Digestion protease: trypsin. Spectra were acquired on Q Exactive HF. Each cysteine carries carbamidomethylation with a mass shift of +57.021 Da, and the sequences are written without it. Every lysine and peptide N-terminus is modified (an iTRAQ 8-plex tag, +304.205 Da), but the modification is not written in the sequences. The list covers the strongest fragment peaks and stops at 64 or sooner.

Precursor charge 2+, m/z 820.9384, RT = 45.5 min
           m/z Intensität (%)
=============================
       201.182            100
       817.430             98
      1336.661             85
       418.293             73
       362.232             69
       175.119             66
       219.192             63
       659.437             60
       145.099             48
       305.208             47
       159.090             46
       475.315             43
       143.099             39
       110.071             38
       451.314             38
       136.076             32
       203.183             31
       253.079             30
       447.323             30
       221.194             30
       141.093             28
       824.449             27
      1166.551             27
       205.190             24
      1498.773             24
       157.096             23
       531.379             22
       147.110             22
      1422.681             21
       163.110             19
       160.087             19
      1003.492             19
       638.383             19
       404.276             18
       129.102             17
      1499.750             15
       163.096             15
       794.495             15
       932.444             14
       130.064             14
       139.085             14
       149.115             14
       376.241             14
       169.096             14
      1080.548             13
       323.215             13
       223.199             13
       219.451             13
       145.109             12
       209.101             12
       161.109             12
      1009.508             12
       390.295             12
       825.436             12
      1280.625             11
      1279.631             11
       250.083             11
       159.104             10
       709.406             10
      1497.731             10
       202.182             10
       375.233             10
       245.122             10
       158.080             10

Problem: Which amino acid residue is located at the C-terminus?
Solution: It is arginine (R).

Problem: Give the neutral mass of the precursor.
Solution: Result 1639.862 Da; calc: (m/z − 1.00728) × 2.

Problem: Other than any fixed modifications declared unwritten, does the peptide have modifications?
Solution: Yes, this peptide has deamidation on N5.

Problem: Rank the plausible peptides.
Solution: GLYAN(deam)GQAWLSR
Reliability: confident

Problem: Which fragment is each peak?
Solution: y7 = 817.430, b1 = 362.232, y1 = 175.119, intact tag = 305.208, imm(W) = 159.090, b2 = 475.315, imm(Y) = 136.076, a2 = 447.323, b5 = 824.449, y10 = 1166.551, y9 = 1003.492, b3 = 638.383, y8 = 932.444, b8 = 1080.548, b7 = 1009.508, y11 M+1 = 1280.625, y11 = 1279.631, b4 = 709.406, y3 = 375.233, y2-17 = 245.122

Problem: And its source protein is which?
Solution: Signal peptidase complex catalytic subunit SEC11 (C7M84_004526, A0A423UAZ2), residues 124 to 135.

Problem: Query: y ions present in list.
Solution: y1, y3, y7, y8, y9, y10 and y11.